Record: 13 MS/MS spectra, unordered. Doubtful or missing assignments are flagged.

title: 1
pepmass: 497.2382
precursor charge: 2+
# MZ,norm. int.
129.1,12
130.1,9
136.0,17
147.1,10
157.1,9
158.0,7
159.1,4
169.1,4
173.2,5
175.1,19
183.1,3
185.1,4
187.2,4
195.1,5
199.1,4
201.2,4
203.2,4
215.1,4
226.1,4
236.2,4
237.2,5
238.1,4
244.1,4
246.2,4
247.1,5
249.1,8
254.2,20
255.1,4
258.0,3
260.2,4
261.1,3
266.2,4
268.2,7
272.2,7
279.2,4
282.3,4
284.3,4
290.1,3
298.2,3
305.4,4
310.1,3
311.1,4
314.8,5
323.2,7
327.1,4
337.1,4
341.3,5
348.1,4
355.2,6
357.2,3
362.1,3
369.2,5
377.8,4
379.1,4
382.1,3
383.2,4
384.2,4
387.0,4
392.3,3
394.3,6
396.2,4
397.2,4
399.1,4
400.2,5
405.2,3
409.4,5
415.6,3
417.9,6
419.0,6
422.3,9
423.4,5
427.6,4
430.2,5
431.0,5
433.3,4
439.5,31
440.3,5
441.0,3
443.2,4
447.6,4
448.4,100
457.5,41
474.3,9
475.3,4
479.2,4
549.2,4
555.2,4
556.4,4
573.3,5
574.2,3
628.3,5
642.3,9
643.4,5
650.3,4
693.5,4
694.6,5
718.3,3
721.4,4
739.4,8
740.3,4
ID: unassigned

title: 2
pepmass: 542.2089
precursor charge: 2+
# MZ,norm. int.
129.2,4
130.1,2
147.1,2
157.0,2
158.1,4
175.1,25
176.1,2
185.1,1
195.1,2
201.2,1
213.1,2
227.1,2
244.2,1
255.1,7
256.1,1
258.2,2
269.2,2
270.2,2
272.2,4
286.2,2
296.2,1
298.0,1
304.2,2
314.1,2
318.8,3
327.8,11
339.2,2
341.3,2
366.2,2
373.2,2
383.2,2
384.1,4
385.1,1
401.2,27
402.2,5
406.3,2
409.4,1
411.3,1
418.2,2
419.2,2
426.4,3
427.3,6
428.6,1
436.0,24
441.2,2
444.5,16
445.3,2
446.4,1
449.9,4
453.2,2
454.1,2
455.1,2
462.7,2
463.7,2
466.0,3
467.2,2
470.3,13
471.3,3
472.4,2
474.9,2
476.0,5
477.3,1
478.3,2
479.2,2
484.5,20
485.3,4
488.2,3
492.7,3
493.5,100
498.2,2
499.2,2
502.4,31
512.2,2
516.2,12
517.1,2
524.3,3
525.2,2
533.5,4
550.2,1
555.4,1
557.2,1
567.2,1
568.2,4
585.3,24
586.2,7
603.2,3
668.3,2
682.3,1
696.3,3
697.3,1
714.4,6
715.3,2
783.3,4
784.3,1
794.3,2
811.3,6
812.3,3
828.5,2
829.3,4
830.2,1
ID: QSGPES[+79.9663]ENR
Confidence: 0.95
Peak identities: 175.1 is y1, 255.1 is b3-H2O, 272.2 is y2-NH3, 401.2 is y3-NH3, 402.2 is y3-NH3 iso1, 418.2 is y3, 493.5 is prec-H3PO4(2+), 585.3 is y4, 586.2 is y4 iso1, 696.3 is y5-H2O, 714.4 is y5, 715.3 is y5 iso1, 794.3 is y6-NH3

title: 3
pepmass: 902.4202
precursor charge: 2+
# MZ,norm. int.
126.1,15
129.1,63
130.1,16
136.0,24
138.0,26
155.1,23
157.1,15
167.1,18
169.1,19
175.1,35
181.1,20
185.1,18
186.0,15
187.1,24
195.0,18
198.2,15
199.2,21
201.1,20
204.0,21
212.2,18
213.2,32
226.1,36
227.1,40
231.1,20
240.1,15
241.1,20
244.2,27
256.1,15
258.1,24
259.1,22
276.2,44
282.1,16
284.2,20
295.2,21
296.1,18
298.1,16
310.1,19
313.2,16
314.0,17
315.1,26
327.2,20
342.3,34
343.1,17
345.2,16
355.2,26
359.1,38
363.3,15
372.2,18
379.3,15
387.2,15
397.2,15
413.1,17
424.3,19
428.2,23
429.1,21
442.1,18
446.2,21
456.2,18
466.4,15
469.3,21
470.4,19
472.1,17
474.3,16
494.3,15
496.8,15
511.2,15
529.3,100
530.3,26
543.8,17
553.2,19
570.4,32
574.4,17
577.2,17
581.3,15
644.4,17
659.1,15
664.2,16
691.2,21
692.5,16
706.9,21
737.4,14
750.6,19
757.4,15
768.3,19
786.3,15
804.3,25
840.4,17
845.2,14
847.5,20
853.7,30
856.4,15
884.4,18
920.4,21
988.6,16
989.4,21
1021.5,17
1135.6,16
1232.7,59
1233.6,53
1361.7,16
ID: KFS[+79.9663]EPNTYIDGLPSR
Confidence: 0.99
From protein: Actin filament-associated protein 1-like 2 (Afap1l2, Q5DTU0)
Peak identities: 136.0 is Y immonium, 157.1 is y1-H2O, 175.1 is y1, 244.2 is y2-H2O, 258.1 is b2-H2O, 276.2 is b2, 345.2 is b3-H3PO4, 359.1 is y3, 379.3 is y7(2+), 474.3 is b4-H3PO4, 511.2 is y9(2+) or y5-H2O, 529.3 is y5, 530.3 is y5 iso1, 644.4 is y6, 757.4 is y7, 884.4 is b7, 920.4 is y8, 1021.5 is y9, 1135.6 is y10, 1232.7 is y11, 1233.6 is y11 iso1, 1361.7 is y12

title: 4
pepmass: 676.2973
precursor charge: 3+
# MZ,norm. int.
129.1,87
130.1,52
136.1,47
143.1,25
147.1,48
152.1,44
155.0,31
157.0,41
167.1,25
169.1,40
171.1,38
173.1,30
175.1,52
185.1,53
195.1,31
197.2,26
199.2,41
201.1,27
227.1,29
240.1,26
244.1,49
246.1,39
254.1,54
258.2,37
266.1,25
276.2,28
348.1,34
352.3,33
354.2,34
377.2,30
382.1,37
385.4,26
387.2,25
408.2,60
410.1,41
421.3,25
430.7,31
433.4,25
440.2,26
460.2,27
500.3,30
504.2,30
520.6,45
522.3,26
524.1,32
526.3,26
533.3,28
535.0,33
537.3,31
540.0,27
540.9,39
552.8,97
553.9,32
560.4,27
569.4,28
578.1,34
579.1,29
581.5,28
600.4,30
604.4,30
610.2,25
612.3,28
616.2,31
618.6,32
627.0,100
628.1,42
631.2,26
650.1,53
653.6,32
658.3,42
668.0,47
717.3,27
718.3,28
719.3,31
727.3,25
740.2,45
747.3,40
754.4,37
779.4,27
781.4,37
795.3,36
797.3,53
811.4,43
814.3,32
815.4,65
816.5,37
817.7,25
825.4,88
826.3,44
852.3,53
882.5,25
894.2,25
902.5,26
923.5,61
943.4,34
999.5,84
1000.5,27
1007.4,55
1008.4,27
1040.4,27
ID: RQS[+79.9663]ESIAAPPVASEDM[+15.9949]DK
Confidence: 0.85
Lower-ranked matches: RQSES[+79.9663]IAAPPVASEDM[+15.9949]DK (prob. 0.10)
The doubt is over which residue is modified.
From protein: DmX-like protein 2 (Dmxl2, Q8BPN8)
Peak identities for the first candidate: 129.1 is a1 or y1-H2O, 143.1 is b2(2+), 147.1 is y1, 354.2 is b3-H3PO4, 504.2 is y9(2+), 524.1 is y4, 552.8 is y10(2+), 740.2 is y6, 779.4 is y15-H2O(2+), 781.4 is b6, 811.4 is y7, 825.4 is b8-H3PO4, 826.3 is b8-H3PO4 iso1, 852.3 is b7, 1007.4 is y9, 1008.4 is y9 iso1

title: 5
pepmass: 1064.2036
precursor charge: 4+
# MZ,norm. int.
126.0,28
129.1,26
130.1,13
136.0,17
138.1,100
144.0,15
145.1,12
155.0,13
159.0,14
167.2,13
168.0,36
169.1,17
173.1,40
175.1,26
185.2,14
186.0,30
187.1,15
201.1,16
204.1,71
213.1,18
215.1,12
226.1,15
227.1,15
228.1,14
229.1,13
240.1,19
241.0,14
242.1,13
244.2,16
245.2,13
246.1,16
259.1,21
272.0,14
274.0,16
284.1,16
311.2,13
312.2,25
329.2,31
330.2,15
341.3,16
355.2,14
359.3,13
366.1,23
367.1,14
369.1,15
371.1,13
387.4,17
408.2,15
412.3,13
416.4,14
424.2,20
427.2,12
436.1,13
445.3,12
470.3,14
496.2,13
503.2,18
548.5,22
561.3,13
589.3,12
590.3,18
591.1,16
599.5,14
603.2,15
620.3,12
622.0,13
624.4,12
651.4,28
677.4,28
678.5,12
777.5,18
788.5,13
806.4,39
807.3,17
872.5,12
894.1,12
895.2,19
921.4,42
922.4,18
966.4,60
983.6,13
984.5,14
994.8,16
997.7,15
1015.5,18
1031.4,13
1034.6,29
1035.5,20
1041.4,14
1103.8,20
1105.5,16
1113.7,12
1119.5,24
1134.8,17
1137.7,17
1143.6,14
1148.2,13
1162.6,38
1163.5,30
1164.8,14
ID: not identified

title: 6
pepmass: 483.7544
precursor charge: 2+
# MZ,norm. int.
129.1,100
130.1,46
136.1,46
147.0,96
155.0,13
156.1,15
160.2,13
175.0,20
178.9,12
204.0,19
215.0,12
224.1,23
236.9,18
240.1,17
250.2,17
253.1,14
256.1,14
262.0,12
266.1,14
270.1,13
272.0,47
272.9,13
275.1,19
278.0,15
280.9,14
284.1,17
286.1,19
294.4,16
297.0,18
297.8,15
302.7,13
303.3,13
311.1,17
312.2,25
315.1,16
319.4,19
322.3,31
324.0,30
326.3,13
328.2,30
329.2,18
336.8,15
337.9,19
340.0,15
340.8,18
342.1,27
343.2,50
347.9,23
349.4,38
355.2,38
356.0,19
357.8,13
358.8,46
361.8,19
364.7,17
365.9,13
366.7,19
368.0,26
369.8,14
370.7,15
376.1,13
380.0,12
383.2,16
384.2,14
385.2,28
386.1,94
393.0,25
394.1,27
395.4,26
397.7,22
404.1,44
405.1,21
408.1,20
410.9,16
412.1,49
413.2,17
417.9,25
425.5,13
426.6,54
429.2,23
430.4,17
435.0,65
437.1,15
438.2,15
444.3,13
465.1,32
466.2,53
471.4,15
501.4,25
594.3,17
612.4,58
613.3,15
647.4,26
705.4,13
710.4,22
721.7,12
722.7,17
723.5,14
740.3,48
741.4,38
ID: KKAES[+79.9663]PVK
Confidence: 0.99
From protein: Neurofilament medium polypeptide (Nefm, P08553)
Peak identities: 129.1 is y1-H2O, 147.0 is y1, 240.1 is b2-NH3, 311.1 is b3-NH3, 328.2 is b3, 343.2 is y3, 412.1 is y4-H3PO4, 413.2 is y4-H3PO4 iso1, 435.0 is prec-H3PO4(2+), 612.4 is y6-H3PO4, 613.3 is y6-H3PO4 iso1, 710.4 is y6, 740.3 is y7-H3PO4

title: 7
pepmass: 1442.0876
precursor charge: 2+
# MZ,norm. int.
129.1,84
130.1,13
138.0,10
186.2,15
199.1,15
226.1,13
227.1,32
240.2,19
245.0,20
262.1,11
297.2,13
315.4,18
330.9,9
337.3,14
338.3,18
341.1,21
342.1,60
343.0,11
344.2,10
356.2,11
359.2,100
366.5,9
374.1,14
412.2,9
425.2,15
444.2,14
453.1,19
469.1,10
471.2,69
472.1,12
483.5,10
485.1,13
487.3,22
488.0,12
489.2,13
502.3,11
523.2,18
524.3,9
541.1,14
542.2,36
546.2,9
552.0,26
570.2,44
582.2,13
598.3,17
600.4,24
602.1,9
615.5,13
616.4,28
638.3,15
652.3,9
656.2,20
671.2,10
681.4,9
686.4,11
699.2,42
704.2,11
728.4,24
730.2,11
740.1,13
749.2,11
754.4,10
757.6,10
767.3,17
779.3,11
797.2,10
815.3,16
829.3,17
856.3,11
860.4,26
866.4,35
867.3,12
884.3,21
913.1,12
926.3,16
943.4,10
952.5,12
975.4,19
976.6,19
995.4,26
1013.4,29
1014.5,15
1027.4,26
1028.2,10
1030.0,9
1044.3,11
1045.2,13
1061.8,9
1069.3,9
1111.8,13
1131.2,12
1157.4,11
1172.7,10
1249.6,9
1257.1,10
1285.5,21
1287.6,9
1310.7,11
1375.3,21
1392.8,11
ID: EGKPEDEVEPEDEEKS[+79.9663]DEDEKPDK picked at isotope +1
Confidence: 0.99
From protein: Transcription elongation factor A protein-like 3 (Tceal3, Q8R0A5)
Peak identities: 129.1 is y1-H2O, 262.1 is y2, 297.2 is b3-H2O, 359.2 is y3, 412.2 is b4, 487.3 is y4, 523.2 is b5-H2O, 598.3 is y5-H2O, 616.4 is y5, 638.3 is b6-H2O, 656.2 is b6, 767.3 is b7-H2O, 856.3 is a8, 860.4 is y7, 866.4 is b8-H2O, 884.3 is b8, 975.4 is y8, 995.4 is b9-H2O, 1013.4 is b9, 1014.5 is b9 iso1, 1392.8 is prec-H3PO4(2+)

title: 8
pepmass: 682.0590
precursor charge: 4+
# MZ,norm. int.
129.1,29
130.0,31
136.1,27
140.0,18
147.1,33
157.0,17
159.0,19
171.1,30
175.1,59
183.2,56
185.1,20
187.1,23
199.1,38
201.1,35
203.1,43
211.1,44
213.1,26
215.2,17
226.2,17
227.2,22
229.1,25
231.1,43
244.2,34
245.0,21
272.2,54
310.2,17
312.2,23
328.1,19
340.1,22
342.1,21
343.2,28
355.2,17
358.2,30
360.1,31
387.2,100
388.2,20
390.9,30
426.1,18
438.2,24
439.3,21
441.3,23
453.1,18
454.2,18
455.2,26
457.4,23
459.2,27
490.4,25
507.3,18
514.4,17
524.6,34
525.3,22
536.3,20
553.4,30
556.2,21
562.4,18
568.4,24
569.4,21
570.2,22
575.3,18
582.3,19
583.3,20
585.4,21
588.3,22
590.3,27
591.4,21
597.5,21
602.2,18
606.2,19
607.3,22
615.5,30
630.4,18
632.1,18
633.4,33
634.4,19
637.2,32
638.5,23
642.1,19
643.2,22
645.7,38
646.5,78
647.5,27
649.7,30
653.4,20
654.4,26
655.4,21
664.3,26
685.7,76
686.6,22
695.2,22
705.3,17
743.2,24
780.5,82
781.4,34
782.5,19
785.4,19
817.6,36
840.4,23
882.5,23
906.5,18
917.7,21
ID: TEEVEVES[+79.9663]EEDPILEHPPENPVK
Confidence: 0.99
From protein: Protein IMPACT (Impact, O55091)
Peak identities: 147.1 is y1, 203.1 is a2, 213.1 is b2-H2O, 231.1 is b2, 342.1 is b3-H2O or y6(2+), 343.2 is y3, 360.1 is b3, 457.4 is y4, 459.2 is b4, 570.2 is b5-H2O, 588.3 is b5, 637.2 is y11(2+), 685.7 is y12(2+), 743.2 is y13(2+), 780.5 is y7, 781.4 is y7 iso1, 840.4 is b14(2+)

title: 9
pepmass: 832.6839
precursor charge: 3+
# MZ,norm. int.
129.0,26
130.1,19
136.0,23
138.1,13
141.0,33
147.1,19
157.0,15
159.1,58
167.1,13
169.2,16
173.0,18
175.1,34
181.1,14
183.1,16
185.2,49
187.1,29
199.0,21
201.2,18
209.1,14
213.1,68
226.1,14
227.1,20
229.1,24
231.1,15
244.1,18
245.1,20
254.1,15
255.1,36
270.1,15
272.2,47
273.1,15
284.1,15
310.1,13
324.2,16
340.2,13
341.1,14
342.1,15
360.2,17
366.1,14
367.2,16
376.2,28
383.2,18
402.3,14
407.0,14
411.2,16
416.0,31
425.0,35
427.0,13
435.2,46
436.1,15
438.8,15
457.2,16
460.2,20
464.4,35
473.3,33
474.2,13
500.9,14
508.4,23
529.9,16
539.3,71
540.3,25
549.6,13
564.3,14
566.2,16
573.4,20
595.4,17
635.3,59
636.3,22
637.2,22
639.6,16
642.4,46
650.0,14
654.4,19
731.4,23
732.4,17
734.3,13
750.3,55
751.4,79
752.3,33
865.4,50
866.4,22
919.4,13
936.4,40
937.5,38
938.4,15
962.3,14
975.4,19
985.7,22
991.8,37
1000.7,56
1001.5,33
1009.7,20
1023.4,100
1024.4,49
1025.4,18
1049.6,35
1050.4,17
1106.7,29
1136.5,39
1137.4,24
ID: GEPDPERSS[+79.9663]PPMLSADDAEYPR
Confidence: 0.80
Lower-ranked matches: GEPDPERS[+79.9663]SPPMLSADDAEYPR (prob. 0.20)
The doubt is over which residue is modified.
From protein: SRC kinase signaling inhibitor 1 (Srcin1, Q9QWI6)
Peak identities for the first candidate: 136.0 is Y immonium, 159.1 is a2, 175.1 is y1, 187.1 is b2, 254.1 is y2-H2O, 272.2 is y2, 284.1 is b3, 435.2 is y3, 436.1 is y3 iso1, 564.3 is y4, 566.2 is b11-H3PO4(2+), 635.3 is y5, 636.3 is y5 iso1, 731.4 is y13(2+), 750.3 is y6, 865.4 is y7, 866.4 is y7 iso1, 919.4 is y8-NH3, 936.4 is y8, 1000.7 is y18-H3PO4(2+) or y17(2+), 1023.4 is y9, 1024.4 is y9 iso1, 1049.6 is y18(2+), 1136.5 is y10, 1137.4 is y10 iso1

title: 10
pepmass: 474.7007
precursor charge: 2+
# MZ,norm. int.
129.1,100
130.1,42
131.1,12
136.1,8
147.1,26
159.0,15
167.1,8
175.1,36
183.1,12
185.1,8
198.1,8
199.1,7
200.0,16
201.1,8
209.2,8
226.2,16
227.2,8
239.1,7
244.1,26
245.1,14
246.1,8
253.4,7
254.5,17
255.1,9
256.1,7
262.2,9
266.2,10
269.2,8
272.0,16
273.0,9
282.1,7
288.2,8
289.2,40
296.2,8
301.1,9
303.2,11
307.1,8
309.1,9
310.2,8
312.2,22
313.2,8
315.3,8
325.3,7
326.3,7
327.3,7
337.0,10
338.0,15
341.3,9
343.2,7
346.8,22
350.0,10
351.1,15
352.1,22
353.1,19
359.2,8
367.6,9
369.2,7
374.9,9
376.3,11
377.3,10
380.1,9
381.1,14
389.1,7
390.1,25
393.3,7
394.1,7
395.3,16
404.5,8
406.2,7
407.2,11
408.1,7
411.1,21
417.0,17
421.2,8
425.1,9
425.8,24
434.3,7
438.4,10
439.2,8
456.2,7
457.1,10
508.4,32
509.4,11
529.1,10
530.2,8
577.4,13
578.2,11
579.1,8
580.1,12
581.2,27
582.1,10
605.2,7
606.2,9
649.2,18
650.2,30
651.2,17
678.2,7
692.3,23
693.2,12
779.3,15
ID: ASDS[+79.9663]PVHR
Confidence: 0.99
Peak identities: 159.0 is b2, 175.1 is y1, 289.2 is y5-H3PO4(2+), 312.2 is y2, 343.2 is b4-H3PO4, 393.3 is y3-H2O, 394.1 is y3-NH3, 411.1 is y3, 508.4 is y4, 509.4 is y4 iso1, 577.4 is y5-H3PO4, 692.3 is y6-H3PO4, 693.2 is y6-H3PO4 iso1, 779.3 is y7-H3PO4

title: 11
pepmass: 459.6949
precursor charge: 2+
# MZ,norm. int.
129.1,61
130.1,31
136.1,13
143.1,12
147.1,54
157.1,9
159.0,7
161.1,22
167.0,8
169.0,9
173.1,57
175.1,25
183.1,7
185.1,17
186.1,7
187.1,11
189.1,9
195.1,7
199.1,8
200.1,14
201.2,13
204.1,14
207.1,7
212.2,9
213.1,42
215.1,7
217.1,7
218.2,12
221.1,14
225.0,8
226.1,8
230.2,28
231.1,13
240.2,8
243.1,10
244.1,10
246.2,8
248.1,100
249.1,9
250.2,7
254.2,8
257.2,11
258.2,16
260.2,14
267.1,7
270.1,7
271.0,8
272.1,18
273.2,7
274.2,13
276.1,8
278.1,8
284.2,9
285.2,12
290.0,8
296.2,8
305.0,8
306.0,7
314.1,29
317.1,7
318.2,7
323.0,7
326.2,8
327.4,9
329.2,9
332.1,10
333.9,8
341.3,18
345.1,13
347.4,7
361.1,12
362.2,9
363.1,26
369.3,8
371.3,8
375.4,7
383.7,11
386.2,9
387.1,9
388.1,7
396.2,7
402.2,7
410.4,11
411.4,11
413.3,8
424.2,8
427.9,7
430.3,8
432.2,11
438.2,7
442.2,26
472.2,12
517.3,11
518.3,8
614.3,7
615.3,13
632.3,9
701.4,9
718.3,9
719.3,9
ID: TS[+79.9663]DVTSTK
Confidence: 0.30
Lower-ranked matches: TSDVT[+79.9663]STK (prob. 0.25); T[+79.9663]SDVTSTK (prob. 0.25); TSDVTS[+79.9663]TK (prob. 0.10)
The doubt is over which residue is modified.
From protein: Probable ATP-dependent RNA helicase DDX6 (Ddx6, P54823)
Peak identities for the first candidate: 129.1 is y1-H2O, 147.1 is y1, 248.1 is y2, 719.3 is y7-H3PO4

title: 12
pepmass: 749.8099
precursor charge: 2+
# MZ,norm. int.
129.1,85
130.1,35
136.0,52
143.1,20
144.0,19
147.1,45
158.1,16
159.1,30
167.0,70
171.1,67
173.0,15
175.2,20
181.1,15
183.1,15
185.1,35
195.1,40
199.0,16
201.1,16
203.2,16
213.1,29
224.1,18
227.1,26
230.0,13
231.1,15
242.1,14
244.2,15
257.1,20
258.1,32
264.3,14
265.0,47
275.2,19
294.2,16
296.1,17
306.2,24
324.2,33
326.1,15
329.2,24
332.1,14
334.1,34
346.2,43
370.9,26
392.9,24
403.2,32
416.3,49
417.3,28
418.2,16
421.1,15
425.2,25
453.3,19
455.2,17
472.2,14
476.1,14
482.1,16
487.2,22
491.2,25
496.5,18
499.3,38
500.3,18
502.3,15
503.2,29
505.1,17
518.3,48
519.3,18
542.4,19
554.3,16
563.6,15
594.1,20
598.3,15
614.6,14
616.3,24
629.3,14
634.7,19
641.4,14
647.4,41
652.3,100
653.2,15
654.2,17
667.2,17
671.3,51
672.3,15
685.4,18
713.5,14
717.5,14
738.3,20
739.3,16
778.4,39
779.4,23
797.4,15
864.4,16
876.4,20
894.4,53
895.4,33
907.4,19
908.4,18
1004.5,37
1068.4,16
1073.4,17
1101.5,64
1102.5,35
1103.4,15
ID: ETPS[+79.9663]PEMETAAQK
Confidence: 0.95
From protein: Unconventional myosin-IXb (Myo9b, Q9QY06)
Peak identities: 129.1 is y1-H2O, 147.1 is y1, 213.1 is b2-H2O, 231.1 is b2, 257.1 is y2-H2O, 275.2 is y2, 324.2 is y6(2+), 329.2 is y3-NH3, 346.2 is y3, 518.3 is y5, 519.3 is y5 iso1, 629.3 is y6-H2O, 647.4 is y6, 685.4 is y12(2+), 778.4 is y7, 779.4 is y7 iso1, 907.4 is y8, 1004.5 is y9, 1073.4 is y10-H3PO4

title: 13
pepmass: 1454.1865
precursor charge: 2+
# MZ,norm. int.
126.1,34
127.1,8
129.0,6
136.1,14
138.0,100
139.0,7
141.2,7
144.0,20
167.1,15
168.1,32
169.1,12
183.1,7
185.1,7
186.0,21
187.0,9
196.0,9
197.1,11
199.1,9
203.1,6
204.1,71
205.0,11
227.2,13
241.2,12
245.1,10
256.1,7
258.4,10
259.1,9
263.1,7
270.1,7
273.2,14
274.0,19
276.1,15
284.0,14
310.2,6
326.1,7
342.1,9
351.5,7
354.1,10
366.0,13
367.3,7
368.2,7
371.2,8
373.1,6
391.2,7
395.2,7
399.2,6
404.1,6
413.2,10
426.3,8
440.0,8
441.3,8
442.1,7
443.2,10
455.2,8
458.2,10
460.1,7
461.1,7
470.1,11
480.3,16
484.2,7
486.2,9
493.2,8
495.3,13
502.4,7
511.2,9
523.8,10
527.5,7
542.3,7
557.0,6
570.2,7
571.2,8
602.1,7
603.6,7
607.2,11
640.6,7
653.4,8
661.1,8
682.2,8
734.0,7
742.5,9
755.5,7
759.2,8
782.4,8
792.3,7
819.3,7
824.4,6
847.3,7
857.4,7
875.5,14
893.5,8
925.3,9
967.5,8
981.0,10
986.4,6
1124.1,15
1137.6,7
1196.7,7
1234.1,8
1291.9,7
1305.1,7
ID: unidentified

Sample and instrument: Material from Mus musculus was analysed. Instrument = Orbitrap Fusion Lumos. Expect fragment mass errors of up to 0.5 m/z.